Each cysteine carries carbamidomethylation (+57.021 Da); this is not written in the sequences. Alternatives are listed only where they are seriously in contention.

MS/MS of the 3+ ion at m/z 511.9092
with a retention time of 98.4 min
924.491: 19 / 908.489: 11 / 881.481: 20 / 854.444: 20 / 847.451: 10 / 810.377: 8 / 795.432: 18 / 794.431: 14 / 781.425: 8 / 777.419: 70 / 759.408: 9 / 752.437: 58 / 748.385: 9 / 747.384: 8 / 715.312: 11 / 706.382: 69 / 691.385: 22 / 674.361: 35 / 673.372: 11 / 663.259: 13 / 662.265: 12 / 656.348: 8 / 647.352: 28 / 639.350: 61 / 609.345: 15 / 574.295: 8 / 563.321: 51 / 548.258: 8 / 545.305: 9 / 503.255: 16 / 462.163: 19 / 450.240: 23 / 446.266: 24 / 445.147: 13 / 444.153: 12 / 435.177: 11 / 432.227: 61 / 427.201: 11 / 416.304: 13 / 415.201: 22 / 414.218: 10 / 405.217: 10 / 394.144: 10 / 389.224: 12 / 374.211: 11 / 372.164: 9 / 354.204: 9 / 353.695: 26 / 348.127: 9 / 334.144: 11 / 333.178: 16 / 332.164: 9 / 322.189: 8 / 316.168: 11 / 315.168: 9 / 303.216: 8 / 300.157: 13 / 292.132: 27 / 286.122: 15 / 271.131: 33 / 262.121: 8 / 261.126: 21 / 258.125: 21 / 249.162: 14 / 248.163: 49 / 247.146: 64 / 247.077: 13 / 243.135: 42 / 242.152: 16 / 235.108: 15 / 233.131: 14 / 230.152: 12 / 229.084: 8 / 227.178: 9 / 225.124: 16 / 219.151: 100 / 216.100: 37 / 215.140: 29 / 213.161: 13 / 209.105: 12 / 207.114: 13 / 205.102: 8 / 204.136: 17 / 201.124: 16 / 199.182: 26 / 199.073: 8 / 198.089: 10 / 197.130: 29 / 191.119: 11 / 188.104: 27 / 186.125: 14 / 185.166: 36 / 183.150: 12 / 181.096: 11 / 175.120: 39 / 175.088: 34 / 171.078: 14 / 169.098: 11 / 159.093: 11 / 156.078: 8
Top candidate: NTMDFAYQLW[+15.9949]TK, probability 90%
Chemical formula: C70H100N16O21S
Mass error: +5.7 ppm
Share of listed intensity explained: 25%
Bonds covered: 7 of 11
Observed mass: 1532.706 Da
Order taken from the database: N1-T2, M3-D4, F5-A6, T11-K12
Peaks accounted for: 248.163 is y2 | 450.240 is y3 | 563.321 is y4 | 691.385 is y5 | 854.444 is y6 | 216.100 is b2 | 462.163 is b4 | 230.152 is y2-H2O | 432.227 is y3-H2O | 545.305 is y4-H2O | 673.372 is y5-H2O | 674.361 is y5-NH3 | 198.089 is b2-H2O | 199.073 is b2-NH3 | 444.153 is b4-H2O | 445.147 is b4-NH3 | 662.265 is b6-H2O | 663.259 is b6-NH3 | 188.104 is a2 | 334.144 is internal-DFA | 348.127 is internal-TMD | 394.144 is internal-MDF | 405.217 is internal-YQL | 159.093 is W immonium

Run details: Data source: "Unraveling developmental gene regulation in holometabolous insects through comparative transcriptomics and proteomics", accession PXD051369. Species of origin: Bombyx mori. Recorded for this sample: material: whole animal; time: egg, freshly laid (white); stage: egg. Protease for the digest: trypsin. MS/MS on Orbitrap Exploris 480, fragmentation by HCD.